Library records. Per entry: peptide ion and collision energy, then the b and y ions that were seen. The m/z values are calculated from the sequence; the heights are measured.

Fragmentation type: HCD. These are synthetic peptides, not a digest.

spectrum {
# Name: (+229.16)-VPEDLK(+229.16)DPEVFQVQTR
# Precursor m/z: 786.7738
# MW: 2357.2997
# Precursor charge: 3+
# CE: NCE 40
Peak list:
(175.119,18) = y1, (276.167,4) = y2
(329.239,56) = b1, (404.225,4) = y3
(503.294,4) = y4, (555.334,3) = b3
(570.855,4) = b6++, (628.369,26) = b7++
(631.352,4) = y5, (670.361,17) = b4
(741.416,12) = b9++, (778.421,9) = y6
(783.445,2) = b5, (788.438,2) = y11++
(790.950,4) = b10++, (844.980,7) = y12++
(864.485,3) = b11++, (877.489,13) = y7
(902.494,3) = y13++, (928.514,19) = b12++
(1006.532,4) = y8, (1015.541,11) = y15++
(1103.584,100) = y9, (1218.611,6) = y10
}

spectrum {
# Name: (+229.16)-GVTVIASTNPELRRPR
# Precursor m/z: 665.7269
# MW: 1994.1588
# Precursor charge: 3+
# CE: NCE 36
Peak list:
(175.119,43) = y1, (272.172,52) = y2
(287.192,29) = b1, (349.233,52) = y5++
(386.260,38) = b2, (428.273,10) = y3
(462.280,19) = y7++, (487.308,38) = b3
(519.302,10) = y8++, (586.376,100) = b4
(648.860,10) = y11++, (697.458,5) = y5
(699.460,57) = b5, (705.402,10) = y12++
(754.936,10) = y13++, (770.497,38) = b6
(784.454,29) = b13++, (805.460,33) = y14++
(854.995,14) = y15++, (857.529,19) = b7
(862.504,29) = b14++, (911.031,76) = b15++
(923.553,10) = y7, (958.577,10) = b8
(1072.620,24) = b9, (1298.715,10) = b11
}

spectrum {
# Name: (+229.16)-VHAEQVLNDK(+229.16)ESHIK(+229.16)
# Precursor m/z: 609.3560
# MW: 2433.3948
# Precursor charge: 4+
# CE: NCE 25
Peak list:
(313.713,14) = y3++, (333.692,21) = b4++
(357.229,29) = y4++, (376.276,50) = y1
(397.722,100) = b5++, (400.589,29) = y6+++
(447.256,71) = b6++, (466.298,7) = b2
(476.945,7) = y8+++, (489.360,36) = y2
(503.798,21) = b7++, (514.640,14) = y9+++
(531.644,14) = b10+++, (547.663,7) = y10+++
(574.658,14) = b11+++, (590.349,14) = y11+++
(618.333,7) = b9++, (626.419,14) = y3
(633.363,7) = y12+++, (649.355,36) = b13+++
(657.042,14) = y13+++, (657.893,14) = y7++
(666.377,14) = b4, (687.049,21) = b14+++
(714.914,86) = y8++, (771.456,79) = y9++
(794.436,14) = b5, (820.990,36) = y10++
(861.483,29) = b11++, (885.020,21) = y11++
(904.999,21) = b12++
}

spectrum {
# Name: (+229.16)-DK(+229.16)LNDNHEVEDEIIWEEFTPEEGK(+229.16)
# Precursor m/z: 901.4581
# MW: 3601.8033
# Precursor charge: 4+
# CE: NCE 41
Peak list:
(345.197,12) = b1, (376.276,18) = y1
(394.721,14) = y5++, (408.273,1) = b3++
(432.575,8) = b7+++, (433.297,47) = y2
(445.245,1) = y6++, (465.295,2) = b4++
(475.589,32) = b8+++, (508.612,13) = b9+++
(522.808,29) = b5++, (551.626,9) = b10+++
(562.340,39) = y3, (579.830,29) = b6++
(589.969,46) = b11+++, (632.983,39) = b12+++
(648.359,47) = b7++, (670.678,3) = b13+++
(691.382,27) = y4, (702.455,4) = b2
(712.880,82) = b8++, (762.415,32) = b9++
(788.435,100) = y5, (813.413,2) = b16+++
(826.936,22) = b10++, (884.449,78) = b11++
(889.483,15) = y6, (929.582,3) = b4
(948.971,81) = b12++, (1005.513,19) = b13++
(1036.551,5) = y7, (1044.609,16) = b5
(1062.055,4) = b14++, (1158.652,9) = b6
(1165.594,2) = y8, (1294.636,2) = y9
(1295.711,3) = b7, (1424.753,2) = b8
}

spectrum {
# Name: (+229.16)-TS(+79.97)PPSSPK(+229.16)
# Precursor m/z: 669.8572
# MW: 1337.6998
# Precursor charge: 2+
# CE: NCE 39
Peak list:
(331.218,21) = b1, (376.276,41) = y1
(421.253,9) = y6++, (473.328,100) = y2
(498.216,14) = b2, (560.361,9) = y3
(647.393,15) = y4, (744.445,30) = y5
(841.498,92) = y6
}

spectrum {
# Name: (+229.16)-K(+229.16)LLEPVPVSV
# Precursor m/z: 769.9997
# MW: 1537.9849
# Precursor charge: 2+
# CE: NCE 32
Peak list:
(205.118,9) = y2, (304.187,2) = y3
(401.239,49) = y4, (520.349,26) = b5++
(569.884,100) = b6++, (587.428,5) = b1
(597.361,3) = y6, (618.410,13) = b7++
(667.944,39) = b8++, (700.512,4) = b2
(711.460,10) = b9++, (813.596,7) = b3
(942.639,20) = b4, (1039.692,5) = b5
(1138.760,39) = b6
}

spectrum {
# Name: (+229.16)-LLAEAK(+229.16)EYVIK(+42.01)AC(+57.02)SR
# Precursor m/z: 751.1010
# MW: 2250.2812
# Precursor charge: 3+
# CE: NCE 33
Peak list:
(175.119,33) = y1, (343.254,73) = b1
(456.338,36) = b2, (527.375,28) = b3
(542.860,31) = b6++, (607.381,63) = b7++
(656.418,43) = b4, (663.324,22) = y5
(688.913,46) = b8++, (738.447,100) = b9++
(776.408,31) = y6, (794.989,46) = b10++
(798.443,63) = y11++, (875.477,19) = y7
(880.042,44) = b11++, (898.482,47) = y13++
(915.561,24) = b12++, (955.024,53) = y14++
(1038.540,44) = y8, (1039.092,20) = b14++
(1167.583,17) = y9
}

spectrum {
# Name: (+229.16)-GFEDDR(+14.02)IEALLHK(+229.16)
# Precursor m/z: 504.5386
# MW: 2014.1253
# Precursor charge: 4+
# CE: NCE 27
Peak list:
(257.171,43) = y2++, (313.713,9) = y3++
(376.276,27) = y1, (405.774,3) = y5++
(408.266,7) = y8+++, (446.608,100) = y9+++
(513.335,29) = y2, (526.837,2) = y7++
(547.293,7) = b12+++, (563.303,2) = b3
(603.304,7) = b8++, (626.419,2) = y3
(638.822,17) = b9++, (678.330,51) = b4
(695.364,46) = b10++, (751.906,39) = b11++
(793.357,3) = b5
}

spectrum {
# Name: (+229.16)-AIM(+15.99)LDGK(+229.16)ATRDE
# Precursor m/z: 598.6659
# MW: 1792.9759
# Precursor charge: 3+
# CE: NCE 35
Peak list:
(263.087,1) = y2, (301.207,7) = b1
(414.291,8) = b2, (474.769,1) = y6++
(503.280,100) = y7++, (520.236,1) = y4
(560.793,5) = y8++, (561.327,4) = b3
(591.273,1) = y5, (602.362,2) = b7++
(617.335,2) = y9++, (637.881,2) = b8++
(674.411,1) = b4, (688.405,2) = b9++
(789.438,14) = b5
}

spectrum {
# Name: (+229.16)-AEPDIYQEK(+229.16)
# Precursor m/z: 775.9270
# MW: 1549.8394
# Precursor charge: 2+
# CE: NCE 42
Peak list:
(301.207,63) = b1, (376.276,46) = y1
(430.250,89) = b2, (505.318,33) = y2
(633.377,22) = y3, (642.330,100) = b4
(755.414,22) = b5, (796.440,26) = y4
(909.524,17) = y5, (918.477,13) = b6
(1046.536,10) = b7, (1121.604,21) = y7
}

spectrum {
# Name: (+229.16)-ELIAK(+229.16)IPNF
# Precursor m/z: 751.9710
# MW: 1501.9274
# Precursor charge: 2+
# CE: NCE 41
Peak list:
(166.086,2) = y1, (280.129,7) = y2
(359.213,63) = b1, (377.182,16) = y3
(472.297,68) = b2, (490.266,3) = y4
(507.342,100) = b5++, (563.884,27) = b6++
(585.381,64) = b3, (656.418,51) = b4
(669.431,9) = b8++, (847.524,5) = y5
(918.561,10) = y6, (1013.676,14) = b5
(1031.645,4) = y7, (1126.760,3) = b6
(1144.729,3) = y8
}

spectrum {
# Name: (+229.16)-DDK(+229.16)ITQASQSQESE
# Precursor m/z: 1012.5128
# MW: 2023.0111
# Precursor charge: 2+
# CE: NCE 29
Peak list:
(148.060,3) = y1, (235.092,6) = y2
(345.197,17) = b1, (364.135,4) = y3
(460.224,29) = b2, (492.194,4) = y4
(579.226,5) = y5, (615.858,21) = b7++
(659.374,19) = b8++, (707.284,2) = y6
(723.404,42) = b9++, (766.920,36) = b10++
(794.316,4) = y7, (817.482,14) = b3
(830.949,57) = b11++, (865.353,2) = y8
(895.470,100) = b12++, (930.566,12) = b4
(938.986,36) = b13++, (993.412,2) = y9
(1031.614,9) = b5, (1094.460,2) = y10
(1159.672,13) = b6, (1230.709,11) = b7
(1317.741,7) = b8, (1445.800,6) = b9
(1532.832,3) = b10, (1564.802,5) = y12
(1679.828,2) = y13
}

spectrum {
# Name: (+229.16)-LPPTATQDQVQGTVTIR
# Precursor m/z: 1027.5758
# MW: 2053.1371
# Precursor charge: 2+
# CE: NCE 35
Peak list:
(175.119,20) = y1, (288.203,4) = y2
(343.254,100) = b1, (389.251,7) = y3
(440.307,10) = b2, (488.319,4) = y4
(589.367,3) = y5, (638.407,3) = b4
(646.388,12) = y6, (709.445,5) = b5
(774.447,15) = y7, (807.926,9) = y15++
(810.492,3) = b6, (856.452,83) = y16++
(873.515,13) = y8, (1001.574,57) = y9
(1053.578,8) = b8, (1116.601,19) = y10
(1181.636,5) = b9, (1244.659,14) = y11
(1280.705,5) = b10, (1345.707,20) = y12
(1408.763,2) = b11, (1416.744,17) = y13
(1517.792,13) = y14, (1614.845,27) = y15
(1711.897,90) = y16
}